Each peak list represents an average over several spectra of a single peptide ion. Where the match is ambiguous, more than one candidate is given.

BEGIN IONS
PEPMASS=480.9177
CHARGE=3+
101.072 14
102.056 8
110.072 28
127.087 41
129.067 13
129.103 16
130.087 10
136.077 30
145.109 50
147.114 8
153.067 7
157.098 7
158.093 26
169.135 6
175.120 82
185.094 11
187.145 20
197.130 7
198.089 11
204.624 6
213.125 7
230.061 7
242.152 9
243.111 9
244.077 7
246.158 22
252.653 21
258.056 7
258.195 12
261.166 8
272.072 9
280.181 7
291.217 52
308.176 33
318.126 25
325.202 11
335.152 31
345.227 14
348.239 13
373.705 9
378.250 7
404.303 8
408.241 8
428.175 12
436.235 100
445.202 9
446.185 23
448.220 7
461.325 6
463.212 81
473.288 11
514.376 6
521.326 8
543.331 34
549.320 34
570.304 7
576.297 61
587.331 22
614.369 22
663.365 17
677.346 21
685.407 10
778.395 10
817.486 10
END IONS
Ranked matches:
- (+144.10)-YQINTTIQC(+57.02)R (prob. 0.99)
Mods: an iTRAQ 4-plex tag on the N-terminus and carbamidomethylation on C9
Chemical formula: C58[13C]3H101N18[15N]O19S
Monoisotopic mass: 1439.7313 Da
Matched intensity: 54%
Ions assigned:
436.235: b2
175.120: y1
463.212: y3
576.297: y4
145.109: intact tag
549.320: b3
308.176: b1
335.152: y2
136.077: Imm-Y
158.093: y1-NH3
318.126: y2-NH3
446.185: y3-NH3
677.346: y5
663.365: b4
101.072: Imm-Q
778.395: y6
445.202: y3-H2O
242.152: internal QI
408.241: a2
521.326: a3
280.181: a1

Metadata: Sample species: Plasmodium falciparum. The fragmentation method was HCD.